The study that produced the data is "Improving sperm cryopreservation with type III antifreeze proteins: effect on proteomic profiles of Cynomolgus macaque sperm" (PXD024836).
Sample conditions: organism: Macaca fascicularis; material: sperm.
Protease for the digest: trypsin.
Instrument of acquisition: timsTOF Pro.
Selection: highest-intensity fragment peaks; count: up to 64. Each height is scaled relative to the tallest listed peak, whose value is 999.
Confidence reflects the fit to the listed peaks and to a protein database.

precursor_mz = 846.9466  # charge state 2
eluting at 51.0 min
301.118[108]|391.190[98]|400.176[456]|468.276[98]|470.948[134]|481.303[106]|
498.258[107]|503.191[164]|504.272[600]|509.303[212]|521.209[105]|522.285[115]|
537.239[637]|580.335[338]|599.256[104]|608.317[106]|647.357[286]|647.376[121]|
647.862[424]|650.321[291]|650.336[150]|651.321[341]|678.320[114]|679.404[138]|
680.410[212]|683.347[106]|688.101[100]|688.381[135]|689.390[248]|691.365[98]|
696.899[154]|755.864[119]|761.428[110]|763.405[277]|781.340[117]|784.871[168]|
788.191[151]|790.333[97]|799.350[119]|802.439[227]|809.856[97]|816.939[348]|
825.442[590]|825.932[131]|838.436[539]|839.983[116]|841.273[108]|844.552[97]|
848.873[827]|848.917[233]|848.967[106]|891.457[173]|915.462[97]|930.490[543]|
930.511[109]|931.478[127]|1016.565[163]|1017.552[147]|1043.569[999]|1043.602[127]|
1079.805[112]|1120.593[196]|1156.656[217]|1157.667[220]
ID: [Carbamyl]-EQVHLIQNAIIESR (85%); else something else (15%)
Modifications: carbamylation on the N-terminus | Precursor mass error: -9.9 ppm | Backbone bonds with an ion: 8 of 13 | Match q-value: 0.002 | Measured neutral mass: 1691.879 Da
What each peak is: 301.118 [b2], 391.190 [y3], 400.176 [b3], 504.272 [y4], 522.285 [y9++], 537.239 [b4], 647.376 [y11++], 650.321 [b5], 688.381 [y12-NH3++], 696.899 [y12++], 763.405 [b6], 802.439 [y7], 838.436 [prec-NH3++], 891.457 [b7], 930.490 [y8], 1043.569 [y9], 1156.656 [y10], 1157.667 [y10 iso1]